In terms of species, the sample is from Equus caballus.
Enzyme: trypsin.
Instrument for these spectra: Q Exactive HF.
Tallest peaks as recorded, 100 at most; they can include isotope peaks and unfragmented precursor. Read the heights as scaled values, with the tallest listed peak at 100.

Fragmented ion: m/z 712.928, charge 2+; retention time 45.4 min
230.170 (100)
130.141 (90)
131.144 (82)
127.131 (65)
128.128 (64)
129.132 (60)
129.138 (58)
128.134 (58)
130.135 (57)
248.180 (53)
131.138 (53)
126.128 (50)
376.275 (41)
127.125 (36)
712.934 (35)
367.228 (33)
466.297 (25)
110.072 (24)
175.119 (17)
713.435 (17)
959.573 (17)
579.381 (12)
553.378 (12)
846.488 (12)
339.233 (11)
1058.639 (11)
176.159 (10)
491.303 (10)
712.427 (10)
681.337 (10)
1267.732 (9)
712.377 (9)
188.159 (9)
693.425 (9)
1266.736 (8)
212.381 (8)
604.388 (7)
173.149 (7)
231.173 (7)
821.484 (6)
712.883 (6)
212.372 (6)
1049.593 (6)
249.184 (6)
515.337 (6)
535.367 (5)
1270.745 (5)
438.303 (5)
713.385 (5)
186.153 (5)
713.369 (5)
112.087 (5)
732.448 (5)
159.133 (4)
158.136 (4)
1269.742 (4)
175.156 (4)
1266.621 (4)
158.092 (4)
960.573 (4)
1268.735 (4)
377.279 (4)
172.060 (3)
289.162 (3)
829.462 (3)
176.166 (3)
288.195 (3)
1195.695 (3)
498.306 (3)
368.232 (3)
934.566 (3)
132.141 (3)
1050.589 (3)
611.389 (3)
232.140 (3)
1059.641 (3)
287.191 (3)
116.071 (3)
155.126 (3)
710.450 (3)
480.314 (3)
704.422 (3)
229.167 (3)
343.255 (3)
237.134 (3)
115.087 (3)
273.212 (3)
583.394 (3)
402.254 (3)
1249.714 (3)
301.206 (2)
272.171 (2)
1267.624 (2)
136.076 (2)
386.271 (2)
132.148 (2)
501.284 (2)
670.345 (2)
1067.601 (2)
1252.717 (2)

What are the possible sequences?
{"[TMT6plex]-HVLNQIDK[TMT6plex]": "secure, 99%"}

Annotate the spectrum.
ion	m/z
Imm-H	110.07
tag reporter	126.13
tag reporter	127.13
tag reporter	127.13
tag reporter	128.13
tag reporter	128.13
tag reporter	129.13
tag reporter	129.14
tag reporter	130.14
tag reporter	130.14
tag reporter	131.14
tag reporter	131.14
tag reporter 13C	132.14
tag reporter 13C	132.15
intact tag	230.17
intact tag 13C	231.17
a1	339.23
b1	367.23
b1 13C	368.23
y1	376.28
y1 13C	377.28
a2	438.30
b2	466.30
y2	491.30
b3	579.38
y3	604.39
b4	693.43
precursor-NH3 2+	704.42
precursor 2+	712.93
precursor 2+ 13C	713.44
y4	732.45
b5	821.48
y5-NH3	829.46
y5	846.49
b6	934.57
y6	959.57
y6 13C	960.57
b7	1049.59
b7 13C	1050.59
y7	1058.64
y7 13C	1059.64

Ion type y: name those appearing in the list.
y1, y2, y3, y4, y5, y6 and y7.

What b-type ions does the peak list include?
b1, b2, b3, b4, b5, b6 and b7.

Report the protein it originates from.
Alpha-2-HS-glycoprotein (AHSG, A0A5F5Q0V8), residues 58 to 65.